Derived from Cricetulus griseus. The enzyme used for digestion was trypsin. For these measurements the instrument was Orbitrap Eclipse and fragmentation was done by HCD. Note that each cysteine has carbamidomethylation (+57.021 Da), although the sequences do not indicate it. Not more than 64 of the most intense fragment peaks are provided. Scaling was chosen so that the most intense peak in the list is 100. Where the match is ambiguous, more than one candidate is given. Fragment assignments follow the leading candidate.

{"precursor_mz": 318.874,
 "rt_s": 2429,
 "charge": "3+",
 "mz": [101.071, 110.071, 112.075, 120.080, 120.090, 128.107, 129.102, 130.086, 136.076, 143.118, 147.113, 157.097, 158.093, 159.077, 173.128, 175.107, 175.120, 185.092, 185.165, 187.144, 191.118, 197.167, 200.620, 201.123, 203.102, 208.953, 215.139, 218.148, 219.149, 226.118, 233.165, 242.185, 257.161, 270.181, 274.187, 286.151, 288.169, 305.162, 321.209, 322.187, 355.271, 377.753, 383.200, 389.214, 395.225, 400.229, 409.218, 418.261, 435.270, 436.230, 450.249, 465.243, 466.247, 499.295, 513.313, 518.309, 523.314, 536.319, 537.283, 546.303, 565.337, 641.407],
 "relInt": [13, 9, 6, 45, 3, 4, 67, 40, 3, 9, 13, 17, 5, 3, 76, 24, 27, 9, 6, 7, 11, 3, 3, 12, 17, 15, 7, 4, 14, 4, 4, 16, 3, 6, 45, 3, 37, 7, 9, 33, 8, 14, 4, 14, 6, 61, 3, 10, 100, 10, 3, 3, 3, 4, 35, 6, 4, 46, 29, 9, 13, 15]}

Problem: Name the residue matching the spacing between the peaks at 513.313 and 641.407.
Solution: The observed gap, 128.094, agrees with the residue mass of lysine (K), 128.095.

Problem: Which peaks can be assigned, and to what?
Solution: 175.120 y(1), 400.229 y(3), 200.620 y(3)++, 513.313 y(4), 257.161 y(4)++, 641.407 y(5), 321.209 y(5)++, 377.753 y(6)++, 201.123 b(2), 158.093 y(1)-NH3, 286.151 y(2)-NH3, 383.200 y(3)-NH3, 173.128 a(2), 355.271 int LKI, 101.071 immonium Q

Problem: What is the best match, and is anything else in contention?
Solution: TVLKIPQR - 99%

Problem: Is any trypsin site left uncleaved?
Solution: 1 found, after K4.

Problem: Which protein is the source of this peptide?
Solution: Mitochondrial inner membrane protein OXA1L (Oxa1l, G3HRC8), residues 336 to 343.

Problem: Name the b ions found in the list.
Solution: b2.